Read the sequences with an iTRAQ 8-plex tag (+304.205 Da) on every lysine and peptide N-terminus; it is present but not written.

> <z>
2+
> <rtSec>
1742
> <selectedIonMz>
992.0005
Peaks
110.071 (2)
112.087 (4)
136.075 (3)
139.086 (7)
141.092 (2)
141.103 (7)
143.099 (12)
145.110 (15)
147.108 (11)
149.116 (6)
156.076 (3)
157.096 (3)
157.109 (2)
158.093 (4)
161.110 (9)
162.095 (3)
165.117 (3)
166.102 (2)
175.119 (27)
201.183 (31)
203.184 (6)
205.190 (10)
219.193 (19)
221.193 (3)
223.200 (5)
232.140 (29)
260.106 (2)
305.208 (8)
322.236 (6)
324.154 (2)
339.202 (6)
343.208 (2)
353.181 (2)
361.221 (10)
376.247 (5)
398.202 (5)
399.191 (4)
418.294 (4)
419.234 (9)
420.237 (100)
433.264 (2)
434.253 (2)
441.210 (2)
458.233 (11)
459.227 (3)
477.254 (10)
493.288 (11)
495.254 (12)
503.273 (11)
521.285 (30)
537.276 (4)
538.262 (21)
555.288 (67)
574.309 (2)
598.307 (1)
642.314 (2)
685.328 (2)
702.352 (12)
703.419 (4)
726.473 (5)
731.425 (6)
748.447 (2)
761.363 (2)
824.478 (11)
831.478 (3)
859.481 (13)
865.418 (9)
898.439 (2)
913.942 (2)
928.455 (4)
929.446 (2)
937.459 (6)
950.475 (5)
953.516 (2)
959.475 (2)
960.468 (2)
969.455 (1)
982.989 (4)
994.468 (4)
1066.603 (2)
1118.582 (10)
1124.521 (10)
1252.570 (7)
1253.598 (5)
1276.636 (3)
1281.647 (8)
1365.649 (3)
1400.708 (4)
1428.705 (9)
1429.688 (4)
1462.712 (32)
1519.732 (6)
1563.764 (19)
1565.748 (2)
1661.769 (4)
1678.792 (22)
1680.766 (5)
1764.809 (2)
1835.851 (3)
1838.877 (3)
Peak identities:
b1	420.237
y5	555.288
y12	1462.712
b2	521.285
y2	232.140
y1	175.119
y5-NH3	538.262
y13	1563.764
b5	859.481
y6	702.352
y4	458.233
a2	493.288
b2-H2O	503.273
y9	1124.521
b7	1118.582
y7	865.418
b9	1428.705
b8	1281.647
y10	1252.570
b4	731.425
int. PLQ	339.202
y1-NH3	158.093
precursor-H2O++	982.989
imm R-NH3	112.087
a9	1400.708
y5-H2O	537.276
imm Y	136.075
y11	1365.649
y6-NH3	685.328
y1-H2O	157.109
int. QM	260.106
int. PLQMQY	761.363
int. PPE	324.154
y4-NH3	441.210
Suggested sequence: DTPLQMQYFPPEGR [99%]
Mods: only the fixed ones; Monoisotopic mass: 1981.9875 Da; Matched intensity: 57%; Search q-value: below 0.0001; Source protein: Sodium/potassium-transporting ATPase subunit beta (A0A3Q1EAW8); Residues: 285-298; Residues whose order the peaks leave open: M6-Q7, P11-E12

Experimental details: Sampled organism(s): Acanthochromis polyacanthus. Cleaved with trypsin. Instrument for these spectra: Q Exactive HF.